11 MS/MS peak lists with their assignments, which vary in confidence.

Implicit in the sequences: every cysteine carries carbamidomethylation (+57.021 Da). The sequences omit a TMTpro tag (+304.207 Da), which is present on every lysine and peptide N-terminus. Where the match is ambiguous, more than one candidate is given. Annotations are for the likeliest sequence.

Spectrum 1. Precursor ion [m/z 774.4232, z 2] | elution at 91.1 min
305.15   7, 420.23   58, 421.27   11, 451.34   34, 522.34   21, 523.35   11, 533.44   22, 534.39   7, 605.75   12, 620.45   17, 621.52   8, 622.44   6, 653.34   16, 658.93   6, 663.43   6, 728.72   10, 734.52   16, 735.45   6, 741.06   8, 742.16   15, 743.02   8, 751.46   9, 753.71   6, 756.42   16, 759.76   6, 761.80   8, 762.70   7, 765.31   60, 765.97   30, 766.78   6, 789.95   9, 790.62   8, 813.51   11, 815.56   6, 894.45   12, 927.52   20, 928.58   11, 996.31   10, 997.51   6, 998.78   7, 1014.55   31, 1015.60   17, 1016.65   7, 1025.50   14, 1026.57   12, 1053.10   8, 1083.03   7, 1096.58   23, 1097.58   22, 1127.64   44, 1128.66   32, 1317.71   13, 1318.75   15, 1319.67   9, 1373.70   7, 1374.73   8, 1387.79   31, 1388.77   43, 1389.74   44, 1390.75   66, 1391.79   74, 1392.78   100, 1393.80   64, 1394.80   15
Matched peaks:
y1	451.34
y2	522.34
y6	894.45
y7	1025.50
b6	927.52
y5-NH3	790.62
parent-H2O^2+	765.31
b6 13C	928.58
Interpretation: MSMSGEVAK, 80%; alternatively anything else, 20%
Precursor neutral mass: 1546.832 Da

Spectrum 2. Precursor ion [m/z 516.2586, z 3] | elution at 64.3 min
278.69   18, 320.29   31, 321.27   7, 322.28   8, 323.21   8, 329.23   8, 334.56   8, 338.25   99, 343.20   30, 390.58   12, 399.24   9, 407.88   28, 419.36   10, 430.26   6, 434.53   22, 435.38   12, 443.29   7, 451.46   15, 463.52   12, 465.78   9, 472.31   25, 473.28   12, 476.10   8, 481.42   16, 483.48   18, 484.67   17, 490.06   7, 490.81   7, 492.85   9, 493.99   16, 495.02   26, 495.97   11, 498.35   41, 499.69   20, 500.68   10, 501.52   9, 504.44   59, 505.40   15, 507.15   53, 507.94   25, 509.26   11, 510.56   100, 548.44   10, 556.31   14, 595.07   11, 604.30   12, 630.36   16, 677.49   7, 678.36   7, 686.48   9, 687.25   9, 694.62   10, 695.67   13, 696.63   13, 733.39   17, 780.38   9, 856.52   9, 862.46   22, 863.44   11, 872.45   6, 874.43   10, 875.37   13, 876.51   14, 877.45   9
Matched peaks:
y5	604.30
y6	733.39
y7	862.46
b1	419.36
b2	556.31
b2^2+	278.69
b3^2+	343.20
b4^2+	407.88
b5^2+	472.31
b7^2+	595.07
b8^2+	630.36
parent-H2O^3+	510.56
y7 13C	863.44
Interpretation: NHEEEMNALR, 98%
Mods: only the fixed ones | Formula: C57[13C]7H104N18[15N]2O22S | Share of listed intensity explained: 28% | Precursor neutral mass: 1545.754 Da

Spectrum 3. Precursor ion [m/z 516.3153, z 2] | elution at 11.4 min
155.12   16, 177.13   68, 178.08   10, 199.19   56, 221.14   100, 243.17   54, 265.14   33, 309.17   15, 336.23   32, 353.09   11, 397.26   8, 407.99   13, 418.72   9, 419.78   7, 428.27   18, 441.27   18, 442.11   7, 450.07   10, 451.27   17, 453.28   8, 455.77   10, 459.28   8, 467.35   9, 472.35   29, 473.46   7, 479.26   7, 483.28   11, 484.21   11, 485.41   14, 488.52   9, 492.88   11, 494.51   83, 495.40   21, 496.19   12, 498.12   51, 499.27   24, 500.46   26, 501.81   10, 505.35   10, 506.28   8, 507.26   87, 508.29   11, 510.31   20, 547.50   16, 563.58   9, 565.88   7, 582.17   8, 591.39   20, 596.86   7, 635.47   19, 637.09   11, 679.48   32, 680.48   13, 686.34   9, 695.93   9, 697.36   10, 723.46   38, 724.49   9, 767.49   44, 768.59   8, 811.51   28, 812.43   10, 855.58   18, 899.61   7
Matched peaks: none made
Interpretation: unknown
Precursor neutral mass: 1030.616 Da

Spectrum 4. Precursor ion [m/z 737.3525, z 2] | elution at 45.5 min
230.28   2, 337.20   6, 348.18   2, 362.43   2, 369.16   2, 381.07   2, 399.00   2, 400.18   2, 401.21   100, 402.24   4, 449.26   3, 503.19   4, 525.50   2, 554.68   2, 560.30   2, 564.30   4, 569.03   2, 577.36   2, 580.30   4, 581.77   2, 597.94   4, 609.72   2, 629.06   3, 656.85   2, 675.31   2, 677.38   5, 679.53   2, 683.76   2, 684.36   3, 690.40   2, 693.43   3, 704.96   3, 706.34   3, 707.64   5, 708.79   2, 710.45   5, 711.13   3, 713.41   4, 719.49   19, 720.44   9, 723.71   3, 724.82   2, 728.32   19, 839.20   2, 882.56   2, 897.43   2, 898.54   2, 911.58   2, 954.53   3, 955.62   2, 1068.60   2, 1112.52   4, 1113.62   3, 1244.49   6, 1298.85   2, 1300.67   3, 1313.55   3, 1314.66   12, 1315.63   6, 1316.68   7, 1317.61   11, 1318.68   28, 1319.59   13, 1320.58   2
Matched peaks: none made
Interpretation: unassigned
Precursor neutral mass: 1472.690 Da

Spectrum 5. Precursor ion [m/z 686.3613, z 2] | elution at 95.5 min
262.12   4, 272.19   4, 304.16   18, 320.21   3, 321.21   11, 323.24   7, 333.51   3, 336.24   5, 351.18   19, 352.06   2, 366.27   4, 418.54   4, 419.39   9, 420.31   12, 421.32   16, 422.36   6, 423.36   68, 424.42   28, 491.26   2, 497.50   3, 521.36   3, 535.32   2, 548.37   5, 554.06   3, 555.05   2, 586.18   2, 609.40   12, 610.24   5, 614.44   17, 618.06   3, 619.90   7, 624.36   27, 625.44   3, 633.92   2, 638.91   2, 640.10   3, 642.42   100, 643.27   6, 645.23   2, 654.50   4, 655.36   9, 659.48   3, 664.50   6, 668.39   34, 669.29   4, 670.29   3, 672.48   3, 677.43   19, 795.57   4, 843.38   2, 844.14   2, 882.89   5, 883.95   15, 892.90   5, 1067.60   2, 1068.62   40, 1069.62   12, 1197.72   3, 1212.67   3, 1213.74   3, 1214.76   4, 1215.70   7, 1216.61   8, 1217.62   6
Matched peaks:
y2	304.16
b2	535.32
b4	795.57
b7	1068.62
b8	1197.72
y6-H2O	672.48
b3-H2O	664.50
a3	654.50
y3 or y7^2+	419.39
parent-H2O^2+	677.43
b7 13C	1069.62
Interpretation: ETFLSADER, 50%; alternatively anything else, 50%
Precursor neutral mass: 1370.708 Da

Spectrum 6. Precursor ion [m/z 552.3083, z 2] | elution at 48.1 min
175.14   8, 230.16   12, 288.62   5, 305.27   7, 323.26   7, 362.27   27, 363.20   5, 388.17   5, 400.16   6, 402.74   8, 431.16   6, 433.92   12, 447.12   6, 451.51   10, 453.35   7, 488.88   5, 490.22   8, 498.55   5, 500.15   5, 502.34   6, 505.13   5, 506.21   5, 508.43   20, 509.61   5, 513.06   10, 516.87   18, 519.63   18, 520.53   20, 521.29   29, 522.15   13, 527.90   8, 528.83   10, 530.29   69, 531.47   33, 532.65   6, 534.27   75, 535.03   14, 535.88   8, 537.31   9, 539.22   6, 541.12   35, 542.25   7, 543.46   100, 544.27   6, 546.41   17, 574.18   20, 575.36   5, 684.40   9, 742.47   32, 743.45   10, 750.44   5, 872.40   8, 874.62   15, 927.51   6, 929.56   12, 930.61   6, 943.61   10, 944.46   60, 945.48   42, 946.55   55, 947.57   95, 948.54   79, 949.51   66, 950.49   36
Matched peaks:
y1	175.14
y6	574.18
y7^2+	323.26
y8	742.47
b1	362.27
b3	530.29
b5	684.40
b8	929.56
a2	431.16
a3	502.34
parent-H2O^2+	543.46
b1 13C	363.20
b3 13C	531.47
y6 13C	575.36
y8 13C	743.45
b8 13C	930.61
Interpretation: GPAPGSGTR, 60%; alternatively anything else, 40%
Precursor neutral mass: 1102.602 Da

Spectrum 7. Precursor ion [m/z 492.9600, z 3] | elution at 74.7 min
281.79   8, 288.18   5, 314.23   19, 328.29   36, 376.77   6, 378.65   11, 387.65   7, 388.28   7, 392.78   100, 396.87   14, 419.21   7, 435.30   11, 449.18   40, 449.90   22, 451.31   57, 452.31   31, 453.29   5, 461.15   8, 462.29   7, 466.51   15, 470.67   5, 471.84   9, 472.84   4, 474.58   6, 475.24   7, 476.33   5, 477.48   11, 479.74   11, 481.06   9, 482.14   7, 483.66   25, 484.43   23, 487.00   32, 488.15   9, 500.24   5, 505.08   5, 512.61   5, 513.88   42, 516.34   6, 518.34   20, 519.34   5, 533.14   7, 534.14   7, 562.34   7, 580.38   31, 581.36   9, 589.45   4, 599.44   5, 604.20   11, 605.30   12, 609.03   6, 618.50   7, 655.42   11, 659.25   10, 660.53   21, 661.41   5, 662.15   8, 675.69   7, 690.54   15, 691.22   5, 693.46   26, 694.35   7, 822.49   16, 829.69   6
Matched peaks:
y1	451.31
y2	580.38
y3	693.46
y4	822.49
b1	419.21
b2	518.34
b3	655.42
b3^2+	328.29
b4^2+	392.78
b5^2+	449.18
b6^2+	513.88
y2-H2O	562.34
parent-H2O^3+	487.00
b2 13C	519.34
y2 13C	581.36
y3 13C	694.35
Interpretation: NVHELEK, 90%
Mods: only the fixed ones | Formula: C53[13C]14H111N13[15N]4O19 | Share of listed intensity explained: 49% | Precursor neutral mass: 1475.858 Da

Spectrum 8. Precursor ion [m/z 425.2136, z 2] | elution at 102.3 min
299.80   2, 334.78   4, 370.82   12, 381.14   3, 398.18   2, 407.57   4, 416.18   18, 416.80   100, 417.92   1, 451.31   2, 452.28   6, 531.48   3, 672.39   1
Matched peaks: none made
Interpretation: unidentified
Precursor neutral mass: 848.413 Da

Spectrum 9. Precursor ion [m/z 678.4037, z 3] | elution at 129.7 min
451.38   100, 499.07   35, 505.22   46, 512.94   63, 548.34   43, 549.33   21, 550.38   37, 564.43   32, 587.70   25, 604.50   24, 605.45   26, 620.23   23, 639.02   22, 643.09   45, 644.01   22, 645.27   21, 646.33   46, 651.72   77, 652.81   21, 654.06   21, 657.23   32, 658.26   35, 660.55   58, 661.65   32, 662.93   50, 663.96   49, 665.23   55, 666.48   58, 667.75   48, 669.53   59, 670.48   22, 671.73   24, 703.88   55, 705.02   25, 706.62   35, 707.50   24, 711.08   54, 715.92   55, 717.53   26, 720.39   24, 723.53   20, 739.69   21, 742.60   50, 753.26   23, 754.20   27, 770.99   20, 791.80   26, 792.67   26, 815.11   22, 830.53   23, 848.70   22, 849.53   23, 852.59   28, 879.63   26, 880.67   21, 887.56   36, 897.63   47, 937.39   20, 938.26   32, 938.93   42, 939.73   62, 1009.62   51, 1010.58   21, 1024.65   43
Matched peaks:
y1	451.38
y2	550.38
y6	1009.62
y6^2+	505.22
y10^2+	715.92
b4	717.53
b5	830.53
b6	887.56
b7	1024.65
b7^2+	512.94
b11^2+	742.60
y6 13C	1010.58
Interpretation: LGELLGHPSFQVK, 65%; alternatively anything else, 35%
Precursor neutral mass: 2032.189 Da

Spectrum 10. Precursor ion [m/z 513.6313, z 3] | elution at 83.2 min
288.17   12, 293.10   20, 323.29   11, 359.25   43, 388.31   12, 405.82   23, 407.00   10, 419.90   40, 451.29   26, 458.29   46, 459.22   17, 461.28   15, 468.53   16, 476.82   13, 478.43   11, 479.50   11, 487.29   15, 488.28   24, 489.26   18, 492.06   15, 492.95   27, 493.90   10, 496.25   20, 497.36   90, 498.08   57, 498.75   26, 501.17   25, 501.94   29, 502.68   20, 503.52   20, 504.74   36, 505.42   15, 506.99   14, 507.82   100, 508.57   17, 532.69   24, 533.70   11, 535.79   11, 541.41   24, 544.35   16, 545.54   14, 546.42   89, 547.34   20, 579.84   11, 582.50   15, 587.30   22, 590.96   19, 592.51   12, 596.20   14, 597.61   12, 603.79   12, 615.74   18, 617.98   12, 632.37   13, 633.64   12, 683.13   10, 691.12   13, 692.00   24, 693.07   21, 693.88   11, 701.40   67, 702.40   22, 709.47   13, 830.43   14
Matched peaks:
y3	388.31
y6	701.40
y7	830.43
y8^2+	497.36
b3	546.42
b4	709.47
b5^2+	419.90
b10^2+	683.13
parent-H2O^3+	507.82
b3 13C	547.34
y6 13C	702.40
Interpretation: LGAYELVTGRR, 55%; alternatively anything else, 45%
Precursor neutral mass: 1537.872 Da

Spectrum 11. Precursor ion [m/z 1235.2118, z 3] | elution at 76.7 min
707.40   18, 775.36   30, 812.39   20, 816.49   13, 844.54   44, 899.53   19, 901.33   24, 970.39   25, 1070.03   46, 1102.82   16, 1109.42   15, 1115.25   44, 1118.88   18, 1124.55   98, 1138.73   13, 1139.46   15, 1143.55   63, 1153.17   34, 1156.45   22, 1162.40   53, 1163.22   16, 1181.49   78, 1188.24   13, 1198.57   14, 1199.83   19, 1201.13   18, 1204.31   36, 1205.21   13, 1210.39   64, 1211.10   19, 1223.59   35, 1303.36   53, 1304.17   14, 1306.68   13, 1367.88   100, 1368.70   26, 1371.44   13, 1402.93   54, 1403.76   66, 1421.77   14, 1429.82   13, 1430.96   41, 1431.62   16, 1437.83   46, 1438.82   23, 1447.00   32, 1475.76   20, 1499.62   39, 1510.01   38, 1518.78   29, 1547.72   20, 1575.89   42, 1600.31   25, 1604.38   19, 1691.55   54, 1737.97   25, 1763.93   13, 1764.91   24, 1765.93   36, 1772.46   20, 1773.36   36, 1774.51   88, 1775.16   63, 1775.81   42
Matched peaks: none made
Interpretation: no confident match
Precursor neutral mass: 3702.614 Da

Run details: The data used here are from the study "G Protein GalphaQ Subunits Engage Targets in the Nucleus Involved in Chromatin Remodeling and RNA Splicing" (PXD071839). Biological source: Homo sapiens. Recorded for this sample: strain: HEK293A; material: cells; extract: streptavidin pulldown of biotinylated proteins; multiplexed conditions: Galphaq(Q209L)-TurboID, Galphaq(wild type)-TurboID, TurboID-CaaX control. The proteins had been digested by trypsin. Spectra from Orbitrap Fusion, fragmentation method CID. Fragment m/z values are accurate only to about 0.5.